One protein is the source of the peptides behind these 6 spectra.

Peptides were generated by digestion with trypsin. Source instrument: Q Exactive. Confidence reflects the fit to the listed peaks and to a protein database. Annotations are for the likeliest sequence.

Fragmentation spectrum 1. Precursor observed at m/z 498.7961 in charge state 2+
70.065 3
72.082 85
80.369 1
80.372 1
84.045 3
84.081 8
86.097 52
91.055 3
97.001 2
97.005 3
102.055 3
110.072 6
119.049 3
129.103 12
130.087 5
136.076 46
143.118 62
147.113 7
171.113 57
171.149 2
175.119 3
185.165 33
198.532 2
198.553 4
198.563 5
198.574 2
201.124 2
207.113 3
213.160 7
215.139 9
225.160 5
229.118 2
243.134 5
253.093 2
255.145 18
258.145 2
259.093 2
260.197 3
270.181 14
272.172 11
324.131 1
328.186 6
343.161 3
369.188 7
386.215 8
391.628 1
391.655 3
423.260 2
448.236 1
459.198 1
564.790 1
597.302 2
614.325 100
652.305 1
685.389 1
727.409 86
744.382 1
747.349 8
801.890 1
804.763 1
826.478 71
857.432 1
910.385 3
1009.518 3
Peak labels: y(5) = 614.325; y(6) = 727.409; immonium V = 72.082; y(7) = 826.478; a(2) = 143.118; b(2) = 171.113; immonium L/I = 86.097; internal VI-CO = 185.165; y(2)-NH3 = 255.145; b(3) = 270.181; y(2) = 272.172; y(3) = 386.215; internal VI = 213.160; y(3)-NH3 = 369.188; internal VID = 328.186; immonium P = 70.065; y(1) = 175.119; internal DIN = 343.161; internal ID-CO = 201.124; y(5)-NH3 = 597.302; internal ID = 229.118
Candidate: AVVIDINPR, confident

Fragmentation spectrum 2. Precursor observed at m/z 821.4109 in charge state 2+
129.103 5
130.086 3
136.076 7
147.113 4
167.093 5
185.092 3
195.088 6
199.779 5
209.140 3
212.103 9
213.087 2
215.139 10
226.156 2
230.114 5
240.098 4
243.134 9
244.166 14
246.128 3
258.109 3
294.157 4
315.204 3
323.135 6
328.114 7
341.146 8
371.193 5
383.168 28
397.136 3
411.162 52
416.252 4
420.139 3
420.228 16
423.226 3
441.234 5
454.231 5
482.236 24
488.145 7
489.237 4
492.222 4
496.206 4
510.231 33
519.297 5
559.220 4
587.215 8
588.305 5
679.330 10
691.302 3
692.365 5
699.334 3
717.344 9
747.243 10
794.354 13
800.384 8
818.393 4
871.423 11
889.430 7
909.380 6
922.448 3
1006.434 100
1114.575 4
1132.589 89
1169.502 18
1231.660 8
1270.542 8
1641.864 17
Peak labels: y(10) = 1132.589; b(4) = 411.162; b(5) = 510.231; a(4) = 383.168; a(5) = 482.236; y(2) = 244.166; internal PLTEFE = 717.344; y(11) = 1231.660; y(1)-H2O = 129.103; internal PLTEF = 588.305; y(6) = 692.365; internal PLTE = 441.234; y(1) = 147.113; b(5)-H2O = 492.222; internal GHV = 294.157; y(10)-H2O = 1114.575; y(4) = 416.252; y(8) = 922.448; y(1)-NH3 = 130.086; y(3) = 315.204; y(2)-H2O = 226.156
Candidate: SEGHVPLTEFETAPK, confident
Apparently also in the isolation window: IEQTYPDDC[+57.0215]VC[+57.0215]IK, charge 2, m/z 820.87; its peaks: b(2) = 243.134; b(3) = 371.193; y(3) = 420.228; y(4) = 519.297; y(5) = 679.330; y(6) = 794.354; y(7) = 909.380; y(8) = 1006.434; y(9) = 1169.502; y(10) = 1270.542

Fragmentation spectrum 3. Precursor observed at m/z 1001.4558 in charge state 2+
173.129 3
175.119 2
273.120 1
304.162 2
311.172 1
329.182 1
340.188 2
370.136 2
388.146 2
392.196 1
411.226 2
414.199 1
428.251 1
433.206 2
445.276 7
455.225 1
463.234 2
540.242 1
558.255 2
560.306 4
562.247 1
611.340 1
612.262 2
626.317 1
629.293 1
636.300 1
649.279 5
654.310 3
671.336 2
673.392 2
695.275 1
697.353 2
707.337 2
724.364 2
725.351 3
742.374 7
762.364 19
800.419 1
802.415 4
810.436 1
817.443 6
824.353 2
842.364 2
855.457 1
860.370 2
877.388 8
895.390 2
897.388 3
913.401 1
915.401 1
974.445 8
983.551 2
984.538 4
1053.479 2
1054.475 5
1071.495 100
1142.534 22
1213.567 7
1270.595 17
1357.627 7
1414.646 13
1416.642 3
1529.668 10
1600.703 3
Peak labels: y(9) = 1071.495; y(10) = 1142.534; y(6) = 762.364; y(12) = 1270.595; y(14) = 1414.646; y(15) = 1529.668; y(7) = 877.388; y(8) = 974.445; y(11) = 1213.567; y(13) = 1357.627; y(5) = 649.279; y(9)-NH3 = 1054.475; y(16) = 1600.703; a(2) = 173.129; y(2) = 304.162; b(11)-H2O = 842.364; y(3) = 433.206; y(9)-H2O = 1053.479; b(11) = 860.370; y(1) = 175.119; y(4) = 562.247; b(12)-H2O = 913.401; internal GGSA = 273.120; b(6)-H2O = 455.225
Candidate: SLGGSADGSGAAPPDLSEEER, confident

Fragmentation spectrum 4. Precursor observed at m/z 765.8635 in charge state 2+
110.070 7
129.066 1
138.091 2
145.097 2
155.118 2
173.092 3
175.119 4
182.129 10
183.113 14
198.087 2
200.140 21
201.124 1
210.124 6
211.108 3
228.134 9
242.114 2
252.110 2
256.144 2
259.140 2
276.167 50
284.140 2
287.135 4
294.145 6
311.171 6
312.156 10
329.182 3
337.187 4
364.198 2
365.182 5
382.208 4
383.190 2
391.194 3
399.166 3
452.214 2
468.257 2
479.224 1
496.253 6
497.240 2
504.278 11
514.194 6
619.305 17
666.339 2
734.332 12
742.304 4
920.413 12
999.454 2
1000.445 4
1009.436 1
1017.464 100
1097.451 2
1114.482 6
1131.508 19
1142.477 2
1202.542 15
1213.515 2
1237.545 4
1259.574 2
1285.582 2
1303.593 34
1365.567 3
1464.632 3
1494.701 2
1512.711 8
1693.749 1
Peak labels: y(8) = 1017.464; y(2) = 276.167; y(11) = 1303.593; a(2) = 200.140; y(9) = 1131.508; y(5) = 619.305; y(10) = 1202.542; internal VT-H2O = 183.113; y(7) = 920.413; y(6) = 734.332; y(4) = 504.278; b(3)-NH3 = 312.156; b(2) = 228.134; b(2)-H2O = 210.124; internal PWDD = 514.194; b(5)-H2O = 496.253; b(3)-H2O = 311.171; y(9)-NH3 = 1114.482; b(4)-H2O = 382.208; b(11)-H2O = 1237.545; internal PWDDID = 742.304; y(1) = 175.119; internal TAN = 287.135; y(8)-NH3 = 1000.445; b(3) = 329.182; internal PWD = 399.166; internal TA = 173.092; b(2)-NH3 = 211.108; y(3) = 391.194; y(8)-H2O = 999.454; b(5)-NH3 = 497.240; b(4)-NH3 = 383.190; internal PW-CO = 256.144; y(2)-NH3 = 259.140; internal TA-CO = 145.097; y(11)-H2O = 1285.582; internal PW = 284.140; b(9)-H2O = 1009.436; internal VT = 201.124
Candidate: QVTANPWDDIDTR, confident

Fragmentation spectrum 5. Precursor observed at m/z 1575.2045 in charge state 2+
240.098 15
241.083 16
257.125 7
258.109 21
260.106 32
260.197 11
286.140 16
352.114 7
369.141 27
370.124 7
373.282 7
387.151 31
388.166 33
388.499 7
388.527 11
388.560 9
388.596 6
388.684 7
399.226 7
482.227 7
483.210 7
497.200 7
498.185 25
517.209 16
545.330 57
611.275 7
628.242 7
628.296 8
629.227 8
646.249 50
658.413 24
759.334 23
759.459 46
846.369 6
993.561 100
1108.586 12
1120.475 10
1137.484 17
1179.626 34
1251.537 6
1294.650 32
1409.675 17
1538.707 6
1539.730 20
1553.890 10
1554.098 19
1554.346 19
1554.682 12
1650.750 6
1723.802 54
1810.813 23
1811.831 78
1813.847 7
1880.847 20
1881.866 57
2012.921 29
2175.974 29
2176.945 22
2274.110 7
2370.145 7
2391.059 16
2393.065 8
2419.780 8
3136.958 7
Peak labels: y(9) = 993.561; y(5) = 545.330; y(18) = 1881.866; y(16) = 1723.802; b(5) = 646.249; y(7) = 759.459; y(11) = 1179.626; b(3) = 388.166; y(12) = 1294.650; b(2) = 260.106; internal QEE = 387.151; y(20) = 2175.974; y(19) = 2012.921; internal QEE-H2O = 369.141; y(6) = 658.413; y(17) = 1810.813; b(6) = 759.334; internal QE = 258.109; b(9) = 1137.484; y(13) = 1409.675; y(22) = 2391.059; b(4) = 517.209; internal LGD = 286.140; internal QE-H2O = 240.098; y(10) = 1108.586; y(2) = 260.197; b(9)-NH3 = 1120.475; b(5)-NH3 = 629.227; internal QQ = 257.125; y(3) = 373.282; b(5)-H2O = 628.242; internal LGDL = 399.226; y(14) = 1538.707; b(7) = 846.369
Candidate: MQQEEISQYMASGQEDDADSFTLGDLLK, confident

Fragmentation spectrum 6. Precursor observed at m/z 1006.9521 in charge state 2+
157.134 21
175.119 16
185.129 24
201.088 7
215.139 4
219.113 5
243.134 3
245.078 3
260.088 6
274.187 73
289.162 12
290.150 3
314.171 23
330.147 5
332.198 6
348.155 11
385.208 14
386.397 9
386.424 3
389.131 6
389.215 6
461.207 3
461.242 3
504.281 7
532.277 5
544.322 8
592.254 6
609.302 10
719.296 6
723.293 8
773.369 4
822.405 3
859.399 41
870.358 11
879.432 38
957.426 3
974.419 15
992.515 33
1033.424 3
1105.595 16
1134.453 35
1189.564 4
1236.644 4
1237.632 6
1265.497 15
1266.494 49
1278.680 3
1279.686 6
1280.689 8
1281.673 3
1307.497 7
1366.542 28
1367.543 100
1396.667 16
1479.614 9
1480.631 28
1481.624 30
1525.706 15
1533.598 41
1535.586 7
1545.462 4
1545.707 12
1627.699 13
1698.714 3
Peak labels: y(8) = 879.432; y(9) = 992.515; y(1) = 175.119; y(10) = 1105.595; y(12) = 1396.667; y(13) = 1525.706; y(5) = 544.322; b(4) = 389.131; b(3) = 260.088; y(11) = 1236.644; y(7) = 822.405
Candidate: SGDEVEC[+57.0215]MILGYDIQAGR, probable
Apparently also in the isolation window: ALEAFLTMC[+57.0215]DSYGYDVR, charge 2, m/z 1005.95; its peaks: b(2) = 185.129; y(2) = 274.187; b(3) = 314.171; b(4) = 385.208; y(3) = 389.215; b(5) = 532.277; y(5) = 609.302; y(7) = 859.399; y(8) = 974.419; y(9) = 1134.453; y(10) = 1265.497; y(11) = 1366.542

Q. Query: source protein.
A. Cytidylate kinase (rpsA, A0A0B7GP67, Treponema phagedenis).

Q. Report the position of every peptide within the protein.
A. SLGGSADGSGAAPPDLSEEER (48-68), SEGHVPLTEFETAPK (285-299), SGDEVECMILGYDIQAGR (566-583), QVTANPWDDIDTR (590-602), AVVIDINPR (748-756), MQQEEISQYMASGQEDDADSFTLGDLLK (771-798).

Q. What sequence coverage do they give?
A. The covered part amounts to 104 of 803 residues (13%).